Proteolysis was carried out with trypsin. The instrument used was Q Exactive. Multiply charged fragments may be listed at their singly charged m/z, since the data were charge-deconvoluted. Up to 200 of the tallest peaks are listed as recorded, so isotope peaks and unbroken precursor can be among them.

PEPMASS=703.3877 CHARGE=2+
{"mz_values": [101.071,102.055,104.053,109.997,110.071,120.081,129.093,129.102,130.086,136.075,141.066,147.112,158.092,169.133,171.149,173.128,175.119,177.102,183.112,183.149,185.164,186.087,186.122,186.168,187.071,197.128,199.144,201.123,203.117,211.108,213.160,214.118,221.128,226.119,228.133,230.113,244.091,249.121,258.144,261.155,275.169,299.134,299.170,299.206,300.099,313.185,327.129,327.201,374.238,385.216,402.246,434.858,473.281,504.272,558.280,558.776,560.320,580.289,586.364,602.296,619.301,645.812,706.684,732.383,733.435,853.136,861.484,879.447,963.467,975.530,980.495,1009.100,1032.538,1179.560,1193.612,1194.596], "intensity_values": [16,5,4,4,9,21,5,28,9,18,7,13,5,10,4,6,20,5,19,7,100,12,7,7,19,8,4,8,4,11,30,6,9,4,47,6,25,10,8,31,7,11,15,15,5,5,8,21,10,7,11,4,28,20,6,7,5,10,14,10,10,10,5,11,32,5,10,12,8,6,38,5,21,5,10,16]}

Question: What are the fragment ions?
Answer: Imm-Q at 101.071, Imm-F at 120.081, y1-H2O at 129.102, y1-NH3 at 130.086, y1 at 147.112, a2 at 185.164, a2 iso1 at 186.168, b2 at 213.160, int(GGV) at 214.118, int(LGG) at 228.133, y2-NH3 at 258.144, y2 at 275.169, a4 at 299.206, b4 at 327.201, y3-H2O at 385.216, y4 at 504.272, y5 at 619.301, y6 at 732.383, y7 at 879.447, y8-NH3 at 963.467, y8 at 980.495, y11 at 1193.612

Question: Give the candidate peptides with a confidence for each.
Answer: VLGGVTFLDTQQK, 0.99

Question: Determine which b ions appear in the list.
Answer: b2 and b4.

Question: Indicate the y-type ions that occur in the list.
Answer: y1, y2, y4, y5, y6, y7, y8 and y11.